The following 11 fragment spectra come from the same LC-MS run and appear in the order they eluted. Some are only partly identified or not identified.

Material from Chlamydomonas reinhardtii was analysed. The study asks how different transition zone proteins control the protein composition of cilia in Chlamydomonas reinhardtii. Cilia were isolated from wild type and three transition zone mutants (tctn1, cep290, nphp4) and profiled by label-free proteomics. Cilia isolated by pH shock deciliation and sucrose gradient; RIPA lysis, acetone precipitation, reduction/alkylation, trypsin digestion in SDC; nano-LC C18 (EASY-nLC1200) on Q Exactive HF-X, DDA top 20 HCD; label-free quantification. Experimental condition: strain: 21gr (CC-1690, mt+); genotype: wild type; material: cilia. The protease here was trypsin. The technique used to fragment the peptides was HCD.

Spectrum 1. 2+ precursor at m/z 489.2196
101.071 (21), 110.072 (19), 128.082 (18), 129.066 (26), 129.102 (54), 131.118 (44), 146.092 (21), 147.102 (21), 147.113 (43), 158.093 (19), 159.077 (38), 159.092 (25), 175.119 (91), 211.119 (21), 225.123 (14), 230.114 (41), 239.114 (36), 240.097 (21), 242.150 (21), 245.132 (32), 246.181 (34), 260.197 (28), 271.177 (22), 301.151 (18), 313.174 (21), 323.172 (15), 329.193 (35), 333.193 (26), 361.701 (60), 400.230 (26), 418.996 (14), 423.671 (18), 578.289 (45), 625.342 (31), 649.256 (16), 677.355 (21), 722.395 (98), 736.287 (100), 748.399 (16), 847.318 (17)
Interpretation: IQSC[Carbamidomethyl]C[Carbamidomethyl]PGR (prob. 0.35)
Assignments: y6+ = 736.287; y1+ = 175.119; y3+ = 329.193; imm Q = 101.071; b2+ = 242.150; y1-NH3+ = 158.093; y7-H2O++ = 423.671; y7-NH3+ = 847.318; b2-NH3+ = 225.123

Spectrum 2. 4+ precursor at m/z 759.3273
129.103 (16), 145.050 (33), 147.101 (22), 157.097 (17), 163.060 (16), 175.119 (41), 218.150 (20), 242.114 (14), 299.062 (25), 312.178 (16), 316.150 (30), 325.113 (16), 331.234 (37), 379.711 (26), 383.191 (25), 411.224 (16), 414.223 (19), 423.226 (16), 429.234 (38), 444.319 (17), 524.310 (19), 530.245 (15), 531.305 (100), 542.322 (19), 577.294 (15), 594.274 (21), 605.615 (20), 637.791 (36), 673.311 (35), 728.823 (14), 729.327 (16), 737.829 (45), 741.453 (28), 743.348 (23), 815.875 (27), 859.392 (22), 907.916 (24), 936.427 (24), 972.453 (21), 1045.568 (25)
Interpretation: GDGDGGFDGGAGGAAGPSGVEASGASGSGGHGAHHR via the M+1 peak (prob. 0.90)
Formula: C120H177N45O49
Taxon: Chlamydomonas reinhardtii
Order taken from the database: G1-A15, G19-V20, G24-A25, G27-H31, G32-H34
Assignments: y16++ = 737.829; y1+ = 175.119; y14++ = 637.791; y15++ = 673.311; y18++ = 815.875; y21++ = 936.427; y20++ = 907.916; y19++ = 859.392; y10+ = 972.453; y13++ = 594.274; y20+++ = 605.615; y2+ = 312.178; y16-H2O++ 13C = 729.327; y11++ = 530.245; y5+ = 577.294; internal GPS = 242.114; y16-H2O++ = 728.823

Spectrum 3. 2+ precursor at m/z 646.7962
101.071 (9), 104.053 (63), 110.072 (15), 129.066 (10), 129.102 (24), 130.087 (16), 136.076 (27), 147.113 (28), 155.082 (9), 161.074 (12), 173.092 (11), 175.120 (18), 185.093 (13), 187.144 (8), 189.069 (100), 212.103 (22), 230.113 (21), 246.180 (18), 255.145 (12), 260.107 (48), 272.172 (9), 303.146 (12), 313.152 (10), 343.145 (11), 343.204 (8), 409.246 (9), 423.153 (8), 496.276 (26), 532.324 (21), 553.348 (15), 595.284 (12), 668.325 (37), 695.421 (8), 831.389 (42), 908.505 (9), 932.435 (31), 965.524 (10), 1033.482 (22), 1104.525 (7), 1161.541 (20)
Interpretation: MGATTYGDSYVK (prob. 0.99)
Formula: C56H85N13O20S
Taxon: Chlamydomonas reinhardtii
Order taken from the database: G7-D8
Assignments: b2+ = 189.069; imm M = 104.053; b3+ = 260.107; y7+ = 831.389; y6+ = 668.325; y8+ = 932.435; y1+ = 147.113; imm Y = 136.076; y4+ = 496.276; y1-H2O+ = 129.102; y9+ = 1033.482; internal GAT-H2O = 212.103; internal GAT = 230.113; y11+ = 1161.541; y2+ = 246.180; y1-NH3+ = 130.087; a2+ = 161.074; b4-H2O+ = 343.145; internal AT = 173.092; internal GA = 129.066; internal AT-H2O = 155.082; internal GA-CO = 101.071; y3+ = 409.246; internal YGDS = 423.153; y10+ = 1104.525

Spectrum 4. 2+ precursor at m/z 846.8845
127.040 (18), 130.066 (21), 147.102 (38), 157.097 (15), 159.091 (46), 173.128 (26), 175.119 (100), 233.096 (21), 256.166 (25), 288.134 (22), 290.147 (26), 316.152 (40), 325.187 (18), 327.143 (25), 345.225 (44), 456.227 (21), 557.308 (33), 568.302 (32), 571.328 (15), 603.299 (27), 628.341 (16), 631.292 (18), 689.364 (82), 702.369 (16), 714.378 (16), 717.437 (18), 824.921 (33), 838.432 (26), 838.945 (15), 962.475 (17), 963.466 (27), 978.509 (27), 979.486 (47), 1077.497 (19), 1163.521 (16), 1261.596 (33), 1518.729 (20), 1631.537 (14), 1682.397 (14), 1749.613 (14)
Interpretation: WTGSPSN[Deamidated]GNYAPDLGR (prob. 0.95)
Formula: C73H105N21O26
Taxon: Chlamydomonas reinhardtii
Order taken from the database: W1-T2, G3-S4, P5-S6, G8-Y10, P12-D13, L14-G15
Assignments: y1+ = 175.119; imm W = 159.091; y3+ = 345.225; y5+ = 557.308; y12+ = 1261.596; b3-H2O+ = 327.143; b2+ = 288.134; y10+ = 1077.497; y12++ = 631.292; y9+ = 962.475; y6+ = 628.341

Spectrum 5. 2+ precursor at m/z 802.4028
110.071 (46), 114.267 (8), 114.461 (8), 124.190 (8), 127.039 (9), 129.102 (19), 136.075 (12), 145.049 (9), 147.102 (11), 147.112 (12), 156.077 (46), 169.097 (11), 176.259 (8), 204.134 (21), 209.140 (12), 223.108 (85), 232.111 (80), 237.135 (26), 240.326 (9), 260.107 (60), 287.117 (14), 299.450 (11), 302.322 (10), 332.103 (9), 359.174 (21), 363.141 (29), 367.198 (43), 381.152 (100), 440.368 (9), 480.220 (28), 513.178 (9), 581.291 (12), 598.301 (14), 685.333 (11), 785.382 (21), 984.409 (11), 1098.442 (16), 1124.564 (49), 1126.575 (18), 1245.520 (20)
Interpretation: NEHVPTLQSPTLMH (prob. 0.90)
Formula: C69H110N20O22S
Order taken from the database: N1-H3, P5-Q8, P10-L12
Assignments: b3+ = 381.152; y1+ = 156.077; imm H = 110.071; b3-H2O+ = 363.141; b4+ = 480.220; y5+ = 598.301; y2+ = 287.117; y6+ = 685.333

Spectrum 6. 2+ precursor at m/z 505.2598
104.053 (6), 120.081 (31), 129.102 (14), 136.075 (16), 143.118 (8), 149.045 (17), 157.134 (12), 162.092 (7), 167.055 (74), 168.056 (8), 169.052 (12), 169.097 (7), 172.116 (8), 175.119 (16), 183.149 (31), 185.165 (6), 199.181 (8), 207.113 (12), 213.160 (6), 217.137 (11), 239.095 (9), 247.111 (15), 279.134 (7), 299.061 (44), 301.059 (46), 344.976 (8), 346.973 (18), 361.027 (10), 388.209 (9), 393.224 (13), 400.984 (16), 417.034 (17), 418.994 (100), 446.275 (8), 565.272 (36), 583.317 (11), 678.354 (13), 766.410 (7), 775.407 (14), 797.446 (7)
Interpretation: FSPIGDAFR (prob. 0.99)
Formula: C47H68N12O13
Order taken from the database: F1-S2, G5-D6, A7-F8
Assignments: y5+ = 565.272; imm F = 120.081; y1+ = 175.119; y7+ = 775.407; y6+ = 678.354; y3+ = 393.224; a2+ = 207.113; y7++ = 388.209

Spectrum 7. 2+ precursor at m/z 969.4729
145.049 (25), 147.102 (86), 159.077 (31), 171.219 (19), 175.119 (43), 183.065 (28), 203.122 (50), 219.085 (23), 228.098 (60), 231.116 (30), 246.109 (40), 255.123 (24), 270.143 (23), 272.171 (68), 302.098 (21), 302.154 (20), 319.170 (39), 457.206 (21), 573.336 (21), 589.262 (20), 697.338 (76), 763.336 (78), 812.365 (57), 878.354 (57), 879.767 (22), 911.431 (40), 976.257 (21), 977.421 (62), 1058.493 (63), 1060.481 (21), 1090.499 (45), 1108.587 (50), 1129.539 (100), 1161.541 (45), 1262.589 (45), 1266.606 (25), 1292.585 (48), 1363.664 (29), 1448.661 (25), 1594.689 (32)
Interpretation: MVASTSVTALVN[Deamidated]GGQSDSGR (prob. 0.90)
Formula: C77H132N24O32S
Taxon: Chlamydomonas reinhardtii
Order taken from the database: M1-V2, S4-T5, S6-V7, G13-D17, S18-G19
Assignments: y8+ = 763.336; y10+ = 977.421; y9+ = 878.354; a2+ = 203.122; y13+ = 1262.589; y11+ = 1090.499; y12+ = 1161.541; y1+ = 175.119; y3+ = 319.170; b2+ = 231.116; y15+ = 1448.661; b3+ = 302.154

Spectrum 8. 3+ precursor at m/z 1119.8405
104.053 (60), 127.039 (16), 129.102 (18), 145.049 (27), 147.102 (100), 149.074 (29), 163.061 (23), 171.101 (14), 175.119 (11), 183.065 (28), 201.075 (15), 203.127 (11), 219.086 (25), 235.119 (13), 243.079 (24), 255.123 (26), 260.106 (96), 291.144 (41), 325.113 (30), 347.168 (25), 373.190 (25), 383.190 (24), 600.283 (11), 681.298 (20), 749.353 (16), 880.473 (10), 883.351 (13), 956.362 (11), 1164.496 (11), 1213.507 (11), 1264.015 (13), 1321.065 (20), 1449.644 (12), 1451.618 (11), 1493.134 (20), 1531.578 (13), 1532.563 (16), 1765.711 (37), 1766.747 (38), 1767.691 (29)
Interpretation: MQLSGTVLTTSNSASLPHSC[Carbamidomethyl]SQLC[Carbamidomethyl]DATSSC[Carbamidomethyl]R via the M+1 peak (prob. 0.85)
Formula: C132H222N42O52S4
Taxon: Chlamydomonas reinhardtii
Order taken from the database: M1-Q2, S4-L8, T10-L16, P17-H18, S19-L23, C24-D25, A26-C30
Assignments: b2+ = 260.106; imm M = 104.053; y15+ = 1765.711; b3+ = 373.190; b2-NH3+ = 243.079; y6+ = 681.298; y13+ = 1531.578; y15++ = 883.351; y23++ = 1264.015; b6-H2O+ = 600.283; y8+ = 956.362; y1+ = 175.119; y22++ = 1213.507

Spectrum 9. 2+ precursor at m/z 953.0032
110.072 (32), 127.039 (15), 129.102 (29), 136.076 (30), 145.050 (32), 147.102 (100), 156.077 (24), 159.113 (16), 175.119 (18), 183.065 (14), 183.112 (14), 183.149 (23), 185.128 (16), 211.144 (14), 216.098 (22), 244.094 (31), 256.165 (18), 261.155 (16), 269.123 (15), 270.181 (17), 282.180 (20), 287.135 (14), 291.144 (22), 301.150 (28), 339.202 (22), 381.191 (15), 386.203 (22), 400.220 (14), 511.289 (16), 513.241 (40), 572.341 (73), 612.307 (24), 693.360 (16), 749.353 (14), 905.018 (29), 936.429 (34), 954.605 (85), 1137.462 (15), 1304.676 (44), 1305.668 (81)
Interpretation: VTAGASIPGYYLVVHDNK via the M+1 peak (prob. 0.90)
Formula: C87H134N22O26
Taxon: Chlamydomonas reinhardtii
Order taken from the database: V1-A5, S6-I7, P8-V13, H15-D16, N17-K18
Assignments: y11+ 13C = 1305.668; y11+ = 1304.676; y4+ = 513.241; imm H = 110.072; imm Y = 136.076; y1-H2O+ = 129.102; internal TAGA = 301.150; y5+ = 612.307; internal GAS = 216.098; y2+ = 261.155; y6-H2O+ = 693.360; internal AGAS = 287.135; b2-H2O+ = 183.112; b5+ = 400.220

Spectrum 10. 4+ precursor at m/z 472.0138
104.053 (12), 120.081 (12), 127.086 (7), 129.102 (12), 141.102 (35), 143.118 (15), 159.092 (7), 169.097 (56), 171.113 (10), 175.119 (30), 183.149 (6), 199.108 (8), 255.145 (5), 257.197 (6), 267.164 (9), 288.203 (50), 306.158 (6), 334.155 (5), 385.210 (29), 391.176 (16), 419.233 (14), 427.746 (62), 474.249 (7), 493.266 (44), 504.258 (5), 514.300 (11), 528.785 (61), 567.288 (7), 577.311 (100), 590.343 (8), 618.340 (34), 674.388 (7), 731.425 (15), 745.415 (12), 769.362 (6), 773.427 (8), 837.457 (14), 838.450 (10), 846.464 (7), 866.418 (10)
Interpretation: KVWFGLPAMPSRPELR via the M+1 peak (prob. 0.99)
Formula: C88H138N24O20S
Taxon: Chlamydomonas reinhardtii
Order taken from the database: K1-G5, P10-R12, P13-E14
Assignments: y10++ = 577.311; y7++ = 427.746; y9++ = 528.785; internal PA = 169.097; y2+ = 288.203; y8++ = 493.266; internal PA-CO = 141.102; b5+ = 618.340; y1+ = 175.119; y10+++ = 385.210; internal WFG = 391.176; b6+ = 731.425; internal GL-CO = 143.118; y7-NH3+ = 837.457; y7-NH3++ = 419.233; imm F = 120.081; imm M = 104.053; y4+ = 514.300; internal GL = 171.113; a5+ = 590.343; b15-H2O++ = 846.464; imm W = 159.092; internal PSRPE = 567.288; internal WF-CO = 306.158; internal WF = 334.155; internal WFGL = 504.258

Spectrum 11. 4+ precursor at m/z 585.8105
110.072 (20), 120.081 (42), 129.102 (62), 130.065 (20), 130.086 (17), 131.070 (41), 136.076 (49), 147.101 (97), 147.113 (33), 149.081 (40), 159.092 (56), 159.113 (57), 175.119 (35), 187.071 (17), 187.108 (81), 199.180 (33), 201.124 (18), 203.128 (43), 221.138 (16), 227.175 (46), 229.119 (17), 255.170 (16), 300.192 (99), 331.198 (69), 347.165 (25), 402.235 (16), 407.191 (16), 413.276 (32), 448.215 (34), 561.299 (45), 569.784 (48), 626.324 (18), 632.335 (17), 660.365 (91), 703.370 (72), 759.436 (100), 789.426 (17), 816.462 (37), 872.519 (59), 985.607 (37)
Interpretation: IKFDVWLDALSGNHQAAAAPSK via the M+1 peak (prob. 0.90)
Formula: C106H163N29O31
Taxon: Chlamydomonas reinhardtii
Order taken from the database: I1-W6, L7-A9, S11-A18, P20-S21
Assignments: y3+ = 331.198; y1-H2O+ = 129.102; imm W = 159.092; y12++ = 569.784; imm F = 120.081; y1+ = 147.113; imm H = 110.072; y13++ = 626.324; b6+ = 789.426; y1-NH3+ = 130.086; y4+ = 402.235